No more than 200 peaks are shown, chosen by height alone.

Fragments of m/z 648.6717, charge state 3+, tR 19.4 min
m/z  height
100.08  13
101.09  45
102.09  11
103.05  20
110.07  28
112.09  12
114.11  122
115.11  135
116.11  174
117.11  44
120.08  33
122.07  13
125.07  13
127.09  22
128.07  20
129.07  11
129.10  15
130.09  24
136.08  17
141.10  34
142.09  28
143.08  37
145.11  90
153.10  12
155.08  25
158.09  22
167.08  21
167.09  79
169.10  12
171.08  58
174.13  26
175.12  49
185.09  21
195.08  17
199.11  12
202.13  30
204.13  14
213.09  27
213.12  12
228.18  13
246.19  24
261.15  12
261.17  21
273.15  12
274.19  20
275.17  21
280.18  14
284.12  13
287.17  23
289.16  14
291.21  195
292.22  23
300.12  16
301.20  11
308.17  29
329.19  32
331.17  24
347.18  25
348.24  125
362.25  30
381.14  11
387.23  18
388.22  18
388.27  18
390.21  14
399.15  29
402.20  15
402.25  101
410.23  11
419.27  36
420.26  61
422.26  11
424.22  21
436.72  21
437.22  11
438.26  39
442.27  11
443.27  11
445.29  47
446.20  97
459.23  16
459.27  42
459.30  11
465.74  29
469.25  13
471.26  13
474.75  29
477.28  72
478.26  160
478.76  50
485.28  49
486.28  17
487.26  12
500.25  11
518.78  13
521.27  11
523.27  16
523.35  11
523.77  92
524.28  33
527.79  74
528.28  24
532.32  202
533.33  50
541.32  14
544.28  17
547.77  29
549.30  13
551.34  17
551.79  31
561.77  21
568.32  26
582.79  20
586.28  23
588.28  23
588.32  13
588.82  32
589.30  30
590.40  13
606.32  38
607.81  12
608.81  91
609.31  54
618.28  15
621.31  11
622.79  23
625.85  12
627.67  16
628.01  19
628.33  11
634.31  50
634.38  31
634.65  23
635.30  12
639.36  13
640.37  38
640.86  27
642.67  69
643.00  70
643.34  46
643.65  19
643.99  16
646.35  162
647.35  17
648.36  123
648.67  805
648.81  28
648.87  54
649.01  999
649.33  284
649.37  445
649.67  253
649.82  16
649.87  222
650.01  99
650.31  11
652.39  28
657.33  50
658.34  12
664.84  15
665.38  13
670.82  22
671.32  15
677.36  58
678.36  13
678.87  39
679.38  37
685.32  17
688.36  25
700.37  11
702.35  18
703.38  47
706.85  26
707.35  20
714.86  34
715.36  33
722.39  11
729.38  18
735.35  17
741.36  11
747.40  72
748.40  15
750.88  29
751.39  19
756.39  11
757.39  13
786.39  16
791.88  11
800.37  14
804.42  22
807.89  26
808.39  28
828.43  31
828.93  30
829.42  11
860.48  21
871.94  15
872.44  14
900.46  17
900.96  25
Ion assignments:
- 291.21: y1 +K(itraq4)
- 362.25: y2 +A
- 419.27: y3 +G
- 532.32: y4 +P(ox)
- 678.87: y13++
- 828.43: y16++ +P(ox)GE
- 871.94: y17++ +S
- 202.13: b1 +(itraq4)-G
- 289.16: b2 +S
- 459.23: b4 +P(ox)G
- 588.28: b5 +E
- 436.72: b8++ +AGR
- 586.28: b11++ +P(ox)GE
- 706.85: b14++ +AGL
- 791.88: b16++ +P(ox)G
- 274.19: y1-NH3
- 402.25: y3-NH3
- 471.26: y9-H2O++
- 527.79: y10-H2O++
- 606.32: y11-NH3++
- 174.13: a1
- 261.17: a2
- 642.67: precursor-H2O+++
- 648.67: precursor+++
- 300.12: internal-P(ox)GE
- 112.09: imm R-NH3
- 145.11: tag ion
- 114.11: reporter ion
- 115.11: reporter ion
- 116.11: reporter ion
- 117.11: reporter ion
- 292.22: y1 13C
- 437.22: b8++ 13C
- 528.28: y10-H2O++ 13C
- 533.33: y4 13C
- 643.00: precursor-H2O+++ 13C
- 643.34: precursor-H2O+++ 13C2
- 649.01: precursor+++ 13C
- 679.38: y13++ 13C
- 707.35: b14++ 13C
- 828.93: y16++ 13C
- 829.42: y16++ 13C2
- 872.44: y17++ 13C
Putative peptide: (itraq4)-GSP(ox)GEAGRP(ox)GEAGLP(ox)GAK(itraq4)
Assignment confidence: moderate, 70%

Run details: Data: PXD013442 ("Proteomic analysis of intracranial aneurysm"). Source species: Homo sapiens. Recorded for this sample: material: brain vessel tissue; groups in itraq mix: control and three intracranial aneurysm subgroups (pooled). Proteins were cut into peptides with trypsin. The instrument was LTQ Orbitrap, and the fragmentation method was HCD.